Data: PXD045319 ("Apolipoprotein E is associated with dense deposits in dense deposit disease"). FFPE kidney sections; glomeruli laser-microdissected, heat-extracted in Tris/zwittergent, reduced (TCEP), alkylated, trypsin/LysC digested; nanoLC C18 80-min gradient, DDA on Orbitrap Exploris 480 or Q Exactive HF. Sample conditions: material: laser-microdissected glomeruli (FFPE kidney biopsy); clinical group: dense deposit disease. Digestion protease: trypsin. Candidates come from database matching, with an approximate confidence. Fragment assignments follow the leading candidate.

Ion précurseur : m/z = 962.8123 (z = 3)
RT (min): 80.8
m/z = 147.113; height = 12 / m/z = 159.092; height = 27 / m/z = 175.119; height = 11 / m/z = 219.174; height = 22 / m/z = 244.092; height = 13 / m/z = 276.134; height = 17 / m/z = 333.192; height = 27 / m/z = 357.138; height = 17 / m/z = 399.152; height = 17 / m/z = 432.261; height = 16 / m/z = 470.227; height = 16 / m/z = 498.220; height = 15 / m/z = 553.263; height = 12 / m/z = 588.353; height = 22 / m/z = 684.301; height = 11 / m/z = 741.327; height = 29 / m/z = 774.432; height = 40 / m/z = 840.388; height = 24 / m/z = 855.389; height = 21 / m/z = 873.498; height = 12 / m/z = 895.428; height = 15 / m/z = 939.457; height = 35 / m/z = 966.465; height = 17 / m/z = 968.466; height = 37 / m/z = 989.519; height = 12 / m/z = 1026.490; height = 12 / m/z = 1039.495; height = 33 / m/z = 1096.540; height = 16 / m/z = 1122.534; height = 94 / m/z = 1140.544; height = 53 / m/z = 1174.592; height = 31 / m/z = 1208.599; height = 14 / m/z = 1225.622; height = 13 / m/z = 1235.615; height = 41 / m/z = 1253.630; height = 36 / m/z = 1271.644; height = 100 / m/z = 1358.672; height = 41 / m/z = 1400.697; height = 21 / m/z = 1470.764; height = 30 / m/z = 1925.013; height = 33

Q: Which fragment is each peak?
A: 147.113 y(1) +K, 333.192 y(2) +W, 432.261 y(3) +V, 588.353 y(5) +GV, 774.432 y(6) +W, 873.498 y(7) +V, 1174.592 y(10) +GDE, 1271.644 y(11) +P, 1358.672 y(12) +S, 741.327 b(6), 968.466 b(9) +GGI, 1039.495 b(10) +A, 1140.544 b(11) +T, 1253.630 b(12) +I, 1400.697 b(13) +F, 1122.534 b(11)-H2O, 1235.615 b(12)-H2O, 276.134 internal FQ, 357.138 internal SPGD, 399.152 internal PGDE, 498.220 internal PGDEV, 684.301 internal PGDEVW, 159.092 immonium W

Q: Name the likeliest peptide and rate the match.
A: TSQTWHGGIATIFQSPGDEVWGVVWK (99%)